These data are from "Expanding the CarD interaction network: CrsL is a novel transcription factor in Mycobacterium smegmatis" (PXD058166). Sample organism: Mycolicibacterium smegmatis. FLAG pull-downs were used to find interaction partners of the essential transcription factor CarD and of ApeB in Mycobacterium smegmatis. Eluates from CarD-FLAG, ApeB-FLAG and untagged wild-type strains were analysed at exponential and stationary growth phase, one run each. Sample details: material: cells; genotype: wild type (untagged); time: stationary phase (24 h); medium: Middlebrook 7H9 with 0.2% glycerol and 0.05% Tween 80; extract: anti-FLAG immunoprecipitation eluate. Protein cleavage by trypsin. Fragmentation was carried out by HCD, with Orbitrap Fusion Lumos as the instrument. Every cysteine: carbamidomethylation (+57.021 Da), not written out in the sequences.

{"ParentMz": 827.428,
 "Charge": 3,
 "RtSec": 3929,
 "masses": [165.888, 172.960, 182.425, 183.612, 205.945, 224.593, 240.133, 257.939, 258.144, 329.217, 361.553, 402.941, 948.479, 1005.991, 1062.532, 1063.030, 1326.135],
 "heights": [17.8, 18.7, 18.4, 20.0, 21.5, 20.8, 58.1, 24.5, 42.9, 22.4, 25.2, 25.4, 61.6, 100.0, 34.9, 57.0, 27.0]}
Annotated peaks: 240.133 is b3-H2O; 258.144 is b3; 948.479 is y16++; 1005.991 is y17++; 1062.532 is y18++; 1063.030 is y18++ M+1
Matches:
- GSIVIDGTDILQCSAKELYEIR (60%)
- another sequence or form (40%)